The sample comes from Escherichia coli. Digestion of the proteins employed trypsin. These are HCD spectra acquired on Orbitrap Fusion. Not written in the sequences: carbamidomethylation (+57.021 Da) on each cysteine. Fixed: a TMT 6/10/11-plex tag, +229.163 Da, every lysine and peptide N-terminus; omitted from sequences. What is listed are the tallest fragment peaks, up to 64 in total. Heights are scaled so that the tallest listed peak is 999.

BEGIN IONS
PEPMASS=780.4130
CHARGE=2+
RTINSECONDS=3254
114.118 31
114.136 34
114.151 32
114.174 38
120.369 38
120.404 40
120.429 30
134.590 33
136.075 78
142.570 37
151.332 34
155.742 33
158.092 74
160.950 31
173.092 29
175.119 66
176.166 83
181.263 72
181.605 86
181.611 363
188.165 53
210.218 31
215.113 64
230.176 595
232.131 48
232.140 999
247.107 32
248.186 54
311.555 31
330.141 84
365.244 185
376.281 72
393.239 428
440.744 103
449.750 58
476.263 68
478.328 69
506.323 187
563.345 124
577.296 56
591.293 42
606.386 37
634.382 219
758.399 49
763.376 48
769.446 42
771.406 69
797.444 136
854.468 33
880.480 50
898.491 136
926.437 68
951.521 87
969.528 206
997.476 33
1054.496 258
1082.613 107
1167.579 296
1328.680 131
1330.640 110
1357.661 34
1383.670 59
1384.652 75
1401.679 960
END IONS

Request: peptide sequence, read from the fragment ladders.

The precursor at m/z 780.4130 with charge 2+ has a neutral mass of 1558.811 Da.

y-ion ladder, read starting at the C-terminus, from H2O plus a proton (19.018):
y1 175.119: +156.101 = R
y2 232.140: +57.021 = G
y(n) 591.293: +359.153 = an open gap
y(n) 763.376: +172.083 = a gap, perhaps A + T
y(n) 926.437: +163.061 = Y
y(n) 997.476: +71.039 = A
y(n) 1054.496: +57.020 = G
y(n) 1167.579: +113.083 = L/I
From the last y ion to the whole peptide (MH+): 392.24 = Y with the terminal +229.16

b ions in order from the N-terminus, measured from a proton (1.007):
b1 393.239: +392.232 = Y with the terminal +229.16
b2 506.323: +113.084 = L/I
b3 563.345: +57.022 = G
b4 634.382: +71.037 = A
b5 797.444: +163.062 = Y
b6 898.491: +101.047 = T
b7 969.528: +71.037 = A
b8 1082.613: +113.085 = L/I
b10 1328.680: +246.067 = a gap, perhaps D + M
Remaining mass between the last b ion and MH+ - H2O: 213.13 = a gap, perhaps G + R, or N + V

From these steps alone: YLGAYTAL<gap 246.067>GR. I and L are not distinguished.

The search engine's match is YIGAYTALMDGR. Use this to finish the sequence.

MD weighs 246.067, for the gap of 246.067.
Calculated mass 1558.802 Da; observed 1558.811 Da.

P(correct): 99%
Peaks accounted for:
y1: 175.119
y2: 232.140
y5: 591.293
y7: 763.376
y8: 926.437
y9: 997.476
y10: 1054.496
y11: 1167.579
b1: 393.239
b2: 506.323
b3: 563.345
b4: 634.382
b5: 797.444
b6: 898.491
b7: 969.528
b8: 1082.613
b10: 1328.680
y1-17: 158.092
y2-17: 215.113
y3-17: 330.141
b6-18: 880.480
b7-18: 951.521
a1: 365.244
a2: 478.328
a4: 606.386
a5: 769.446
parent-18(2+): 771.406
int TA: 173.092
immonium Y: 136.075